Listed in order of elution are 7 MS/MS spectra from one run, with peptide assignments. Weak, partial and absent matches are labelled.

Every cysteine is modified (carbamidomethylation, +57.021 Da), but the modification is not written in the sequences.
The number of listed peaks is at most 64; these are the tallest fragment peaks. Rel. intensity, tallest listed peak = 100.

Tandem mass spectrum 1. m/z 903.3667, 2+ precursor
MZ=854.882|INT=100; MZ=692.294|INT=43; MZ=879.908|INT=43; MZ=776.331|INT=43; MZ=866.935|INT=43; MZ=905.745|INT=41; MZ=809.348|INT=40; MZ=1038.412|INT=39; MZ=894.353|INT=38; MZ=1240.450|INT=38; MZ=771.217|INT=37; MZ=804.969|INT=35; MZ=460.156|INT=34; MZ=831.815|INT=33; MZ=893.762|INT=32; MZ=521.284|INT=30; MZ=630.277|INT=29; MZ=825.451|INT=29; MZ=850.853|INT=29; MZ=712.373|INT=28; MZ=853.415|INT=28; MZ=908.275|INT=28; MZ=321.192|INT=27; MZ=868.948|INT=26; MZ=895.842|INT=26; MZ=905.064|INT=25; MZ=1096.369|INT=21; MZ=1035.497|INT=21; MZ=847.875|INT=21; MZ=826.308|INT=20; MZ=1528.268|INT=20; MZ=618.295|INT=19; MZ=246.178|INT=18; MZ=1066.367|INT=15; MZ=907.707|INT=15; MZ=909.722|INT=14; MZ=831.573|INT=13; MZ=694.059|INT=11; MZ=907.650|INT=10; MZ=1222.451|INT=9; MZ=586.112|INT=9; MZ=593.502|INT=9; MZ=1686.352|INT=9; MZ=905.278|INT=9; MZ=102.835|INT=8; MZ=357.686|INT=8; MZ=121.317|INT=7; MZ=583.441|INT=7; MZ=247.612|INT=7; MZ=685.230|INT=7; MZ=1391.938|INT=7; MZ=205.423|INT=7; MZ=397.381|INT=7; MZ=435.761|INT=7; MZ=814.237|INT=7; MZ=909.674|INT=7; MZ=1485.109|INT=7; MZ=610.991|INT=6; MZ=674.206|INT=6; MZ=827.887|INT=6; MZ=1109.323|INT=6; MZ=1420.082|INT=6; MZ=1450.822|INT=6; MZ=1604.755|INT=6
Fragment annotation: y2 (246.178), y6 (712.373), y8 (1035.497), b5 (771.217), b6 (908.275), prec-H2O 2+ (894.353)
Top candidate: GVY[Phospho]QY[Phospho]HWQSHNVK (90%)

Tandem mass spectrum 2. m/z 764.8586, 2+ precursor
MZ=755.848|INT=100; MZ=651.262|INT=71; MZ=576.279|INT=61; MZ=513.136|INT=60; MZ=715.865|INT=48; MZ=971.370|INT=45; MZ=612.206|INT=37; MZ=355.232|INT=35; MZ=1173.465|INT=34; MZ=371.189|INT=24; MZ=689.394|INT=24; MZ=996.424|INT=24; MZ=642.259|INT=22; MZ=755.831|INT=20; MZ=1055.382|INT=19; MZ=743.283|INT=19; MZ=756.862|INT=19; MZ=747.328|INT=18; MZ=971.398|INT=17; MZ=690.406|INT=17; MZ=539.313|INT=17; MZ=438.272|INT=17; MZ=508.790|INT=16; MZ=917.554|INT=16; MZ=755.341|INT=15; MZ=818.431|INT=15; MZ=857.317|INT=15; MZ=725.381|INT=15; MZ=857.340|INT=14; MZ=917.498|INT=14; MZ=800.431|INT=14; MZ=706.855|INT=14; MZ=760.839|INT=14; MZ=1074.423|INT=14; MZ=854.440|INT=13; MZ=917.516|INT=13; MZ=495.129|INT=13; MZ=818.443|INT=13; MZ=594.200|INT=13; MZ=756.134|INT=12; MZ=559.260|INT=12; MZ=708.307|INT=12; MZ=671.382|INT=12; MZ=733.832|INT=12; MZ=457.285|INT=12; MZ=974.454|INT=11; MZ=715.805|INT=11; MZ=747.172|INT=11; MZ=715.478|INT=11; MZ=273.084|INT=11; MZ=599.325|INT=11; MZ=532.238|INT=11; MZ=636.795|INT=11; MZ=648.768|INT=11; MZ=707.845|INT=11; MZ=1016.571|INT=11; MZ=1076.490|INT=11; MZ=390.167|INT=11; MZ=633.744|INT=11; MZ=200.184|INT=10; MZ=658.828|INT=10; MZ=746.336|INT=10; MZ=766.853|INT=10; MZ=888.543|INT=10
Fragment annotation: b6 (642.259), b7 (743.283), b8 (857.340), b9 (971.370), prec-H3PO4 2+ (715.865), prec-H2O 2+ (755.848)
Top candidate: SSKT[Phospho]ASTNNIAQAR (20%) / S[Phospho]SKTASTNNIAQAR (15%) / RVKT[Phospho]QSESGDVSR (15%)

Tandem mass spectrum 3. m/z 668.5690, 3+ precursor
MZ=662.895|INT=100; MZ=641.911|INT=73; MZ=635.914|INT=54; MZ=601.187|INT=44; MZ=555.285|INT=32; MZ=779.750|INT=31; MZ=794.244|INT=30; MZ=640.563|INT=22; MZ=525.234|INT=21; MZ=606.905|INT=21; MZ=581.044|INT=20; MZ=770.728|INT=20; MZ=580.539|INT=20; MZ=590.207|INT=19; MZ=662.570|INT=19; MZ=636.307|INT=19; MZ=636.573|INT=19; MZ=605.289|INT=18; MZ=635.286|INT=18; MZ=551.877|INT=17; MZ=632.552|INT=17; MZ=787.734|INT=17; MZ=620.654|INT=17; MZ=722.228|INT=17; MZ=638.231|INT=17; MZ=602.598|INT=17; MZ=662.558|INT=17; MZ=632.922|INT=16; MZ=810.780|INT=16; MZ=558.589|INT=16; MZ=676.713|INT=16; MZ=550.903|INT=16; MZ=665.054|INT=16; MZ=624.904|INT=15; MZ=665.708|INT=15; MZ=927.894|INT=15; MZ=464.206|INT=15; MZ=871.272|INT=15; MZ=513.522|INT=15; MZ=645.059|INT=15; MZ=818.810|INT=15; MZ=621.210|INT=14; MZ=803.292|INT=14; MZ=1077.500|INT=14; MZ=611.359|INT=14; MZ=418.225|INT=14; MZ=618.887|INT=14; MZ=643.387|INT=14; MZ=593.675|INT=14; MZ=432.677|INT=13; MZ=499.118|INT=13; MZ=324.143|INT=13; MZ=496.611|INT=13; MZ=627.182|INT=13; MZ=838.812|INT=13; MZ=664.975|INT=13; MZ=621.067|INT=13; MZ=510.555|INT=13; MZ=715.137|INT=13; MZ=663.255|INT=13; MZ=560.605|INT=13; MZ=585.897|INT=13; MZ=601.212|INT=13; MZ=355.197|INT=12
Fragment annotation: y3 (418.225), y4 (555.285), y7 2+ (601.187), y8 2+ (665.708), y10 2+ (787.734), prec-H3PO4 3+ (635.914), prec-H2O 3+ (662.570), prec-NH3 3+ (662.895)
Top candidate: CIRDEECY[Phospho]Y[Phospho]HWGR (90%)

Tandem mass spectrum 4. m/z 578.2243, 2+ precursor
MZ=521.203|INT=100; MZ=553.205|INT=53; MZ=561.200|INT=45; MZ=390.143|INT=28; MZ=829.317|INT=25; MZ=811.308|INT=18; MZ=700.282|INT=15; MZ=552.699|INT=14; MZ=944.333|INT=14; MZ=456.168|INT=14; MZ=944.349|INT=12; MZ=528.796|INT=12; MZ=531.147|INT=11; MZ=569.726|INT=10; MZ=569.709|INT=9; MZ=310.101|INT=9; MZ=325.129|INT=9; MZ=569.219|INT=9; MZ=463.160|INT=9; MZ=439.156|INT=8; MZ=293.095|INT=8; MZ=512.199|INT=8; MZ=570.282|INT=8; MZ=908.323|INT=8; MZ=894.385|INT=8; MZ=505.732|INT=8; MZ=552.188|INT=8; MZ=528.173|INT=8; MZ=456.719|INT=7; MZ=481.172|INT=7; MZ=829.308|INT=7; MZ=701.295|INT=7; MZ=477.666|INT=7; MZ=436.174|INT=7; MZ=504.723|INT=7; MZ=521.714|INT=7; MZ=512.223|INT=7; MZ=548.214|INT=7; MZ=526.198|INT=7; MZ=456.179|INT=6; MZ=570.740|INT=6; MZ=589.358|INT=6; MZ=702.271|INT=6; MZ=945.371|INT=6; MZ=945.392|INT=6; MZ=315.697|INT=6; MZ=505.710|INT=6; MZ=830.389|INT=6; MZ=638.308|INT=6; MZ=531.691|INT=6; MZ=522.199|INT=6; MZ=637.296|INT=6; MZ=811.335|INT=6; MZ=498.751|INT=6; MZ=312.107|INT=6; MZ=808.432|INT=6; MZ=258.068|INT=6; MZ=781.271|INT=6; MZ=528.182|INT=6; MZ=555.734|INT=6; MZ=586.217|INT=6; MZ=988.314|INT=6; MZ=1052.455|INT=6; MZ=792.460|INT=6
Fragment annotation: y2 (390.143), y3 (553.205), y4 (700.282), y5 (829.317), y6 (944.349), y7 2+ (521.203), b4 (456.168), y5-H2O (811.308), y7-H2O 2+ (512.199), b3-NH3 (310.101), b5-NH3 (586.217), prec-H2O 2+ (569.219), prec-NH3 2+ (569.709), prec-H2O 2+ M+1 (569.726)
Top candidate: NPDEFYY[Phospho]K (95%)

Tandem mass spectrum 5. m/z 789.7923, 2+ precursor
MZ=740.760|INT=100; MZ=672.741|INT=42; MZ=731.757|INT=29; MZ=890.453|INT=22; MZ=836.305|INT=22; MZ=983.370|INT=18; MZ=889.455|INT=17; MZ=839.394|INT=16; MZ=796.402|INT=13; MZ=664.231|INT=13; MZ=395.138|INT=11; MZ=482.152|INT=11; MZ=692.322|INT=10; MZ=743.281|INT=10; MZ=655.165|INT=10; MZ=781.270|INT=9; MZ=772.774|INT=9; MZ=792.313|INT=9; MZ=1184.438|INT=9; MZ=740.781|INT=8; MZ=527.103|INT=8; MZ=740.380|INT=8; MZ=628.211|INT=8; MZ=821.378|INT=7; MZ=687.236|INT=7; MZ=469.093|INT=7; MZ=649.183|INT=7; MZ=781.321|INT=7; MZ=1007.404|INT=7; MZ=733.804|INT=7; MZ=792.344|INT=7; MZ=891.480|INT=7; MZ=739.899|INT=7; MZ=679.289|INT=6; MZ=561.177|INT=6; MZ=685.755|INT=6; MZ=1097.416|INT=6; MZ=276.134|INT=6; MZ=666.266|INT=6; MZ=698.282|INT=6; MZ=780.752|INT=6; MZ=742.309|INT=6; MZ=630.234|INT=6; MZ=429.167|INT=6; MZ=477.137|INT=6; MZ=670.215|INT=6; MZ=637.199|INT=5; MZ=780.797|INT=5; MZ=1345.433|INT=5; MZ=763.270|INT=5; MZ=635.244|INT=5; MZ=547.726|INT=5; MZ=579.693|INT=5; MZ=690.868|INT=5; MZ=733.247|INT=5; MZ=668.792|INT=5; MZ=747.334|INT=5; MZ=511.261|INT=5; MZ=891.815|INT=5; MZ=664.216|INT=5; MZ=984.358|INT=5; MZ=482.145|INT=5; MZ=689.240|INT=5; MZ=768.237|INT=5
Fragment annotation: y6 (836.305), y7 (983.370), y8 (1097.416), y9 (1184.438), y10 2+ (672.741), b3 (395.138), b6 (743.281), b10 (1345.433), y10-NH3 2+ (664.231), prec-H2O 2+ (780.797), prec-NH3 2+ (781.270)
Top candidate: SFCSNFCY[Phospho]QASK (95%)

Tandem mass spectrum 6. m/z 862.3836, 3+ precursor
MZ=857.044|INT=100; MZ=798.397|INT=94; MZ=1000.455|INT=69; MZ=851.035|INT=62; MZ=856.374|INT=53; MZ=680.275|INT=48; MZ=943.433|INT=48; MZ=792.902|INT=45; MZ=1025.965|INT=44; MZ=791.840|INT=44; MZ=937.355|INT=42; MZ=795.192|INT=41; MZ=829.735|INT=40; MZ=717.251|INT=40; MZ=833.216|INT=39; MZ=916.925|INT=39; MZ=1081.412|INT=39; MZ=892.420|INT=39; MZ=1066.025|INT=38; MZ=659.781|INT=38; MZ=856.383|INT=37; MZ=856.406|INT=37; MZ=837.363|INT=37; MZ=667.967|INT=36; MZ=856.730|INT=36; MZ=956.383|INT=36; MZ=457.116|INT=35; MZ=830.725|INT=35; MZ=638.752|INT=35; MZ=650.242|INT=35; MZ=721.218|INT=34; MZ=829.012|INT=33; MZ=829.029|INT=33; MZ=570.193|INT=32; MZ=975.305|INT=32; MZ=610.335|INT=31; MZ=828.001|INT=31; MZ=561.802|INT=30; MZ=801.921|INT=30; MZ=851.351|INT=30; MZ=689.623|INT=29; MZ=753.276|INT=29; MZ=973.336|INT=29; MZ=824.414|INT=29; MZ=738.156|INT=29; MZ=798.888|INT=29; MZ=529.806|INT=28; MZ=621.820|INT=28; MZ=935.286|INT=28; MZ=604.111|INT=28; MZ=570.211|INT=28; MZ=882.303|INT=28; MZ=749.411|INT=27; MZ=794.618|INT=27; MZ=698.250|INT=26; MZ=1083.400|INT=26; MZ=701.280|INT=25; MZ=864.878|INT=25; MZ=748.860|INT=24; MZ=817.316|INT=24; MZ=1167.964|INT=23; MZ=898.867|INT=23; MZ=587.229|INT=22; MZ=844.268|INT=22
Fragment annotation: y7 (837.363), y14 2+ (798.397), b5 (587.229), b6 (701.280), y14-H3PO4 2+ (749.411), b4-NH3 (457.116), b5-NH3 (570.211), b7-NH3 (844.268), b8-NH3 (973.336), b16-H2O 2+ (956.383), b20-NH3 2+ (1167.964), prec-H3PO4 3+ (829.735), prec-H2O 3+ (856.374)
Top candidate: QDDDLNCEPLSPHNIT[Phospho]PEPVSK (50%) / QDDDLNCEPLS[Phospho]PHNITPEPVSK (5%)

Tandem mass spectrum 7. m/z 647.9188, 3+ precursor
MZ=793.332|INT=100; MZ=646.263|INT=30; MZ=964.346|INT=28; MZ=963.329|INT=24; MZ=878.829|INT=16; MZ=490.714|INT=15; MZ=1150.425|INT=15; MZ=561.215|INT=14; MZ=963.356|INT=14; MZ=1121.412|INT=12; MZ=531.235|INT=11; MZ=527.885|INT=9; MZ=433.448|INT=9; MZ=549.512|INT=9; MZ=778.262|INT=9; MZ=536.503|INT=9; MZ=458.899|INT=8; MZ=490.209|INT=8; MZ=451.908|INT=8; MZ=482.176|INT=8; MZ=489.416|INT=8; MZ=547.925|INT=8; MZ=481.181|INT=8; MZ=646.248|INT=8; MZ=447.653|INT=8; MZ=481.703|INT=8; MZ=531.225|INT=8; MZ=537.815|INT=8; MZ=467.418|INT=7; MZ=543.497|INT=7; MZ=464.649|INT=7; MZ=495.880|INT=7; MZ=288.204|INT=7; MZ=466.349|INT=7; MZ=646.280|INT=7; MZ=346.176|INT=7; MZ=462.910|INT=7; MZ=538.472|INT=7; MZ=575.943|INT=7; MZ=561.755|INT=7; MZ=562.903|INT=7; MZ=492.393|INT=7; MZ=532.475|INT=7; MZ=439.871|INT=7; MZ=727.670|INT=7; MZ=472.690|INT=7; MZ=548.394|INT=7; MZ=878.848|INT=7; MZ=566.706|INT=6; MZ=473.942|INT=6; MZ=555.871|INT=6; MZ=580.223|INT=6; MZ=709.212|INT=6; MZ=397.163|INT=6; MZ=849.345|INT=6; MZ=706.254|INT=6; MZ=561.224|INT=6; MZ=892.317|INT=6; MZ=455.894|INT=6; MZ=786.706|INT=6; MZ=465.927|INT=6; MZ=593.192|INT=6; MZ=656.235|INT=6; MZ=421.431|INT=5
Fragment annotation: y2 (288.204), y3 (531.235), y4 (646.263), y5 (793.332), y5 2+ (397.163), y6 2+ (490.209), y12 2+ (878.829), b8 (963.329), b8 2+ (482.176), b11 2+ (706.254), y6-NH3 2+ (481.703), b9-NH3 2+ (566.706), int. PHNY[Phospho]DA (778.262)
Top candidate: ANPHNY[Phospho]DAWFDY[Phospho]LR (90%)

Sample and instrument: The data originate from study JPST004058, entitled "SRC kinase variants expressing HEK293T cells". Sample source (organism): Homo sapiens. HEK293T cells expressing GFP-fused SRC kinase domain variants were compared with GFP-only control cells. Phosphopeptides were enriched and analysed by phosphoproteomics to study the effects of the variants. Sample details: strain: HEK293T; material: cell lysate; extract: TiO2 phosphopeptide enrichment. The digest was prepared with trypsin.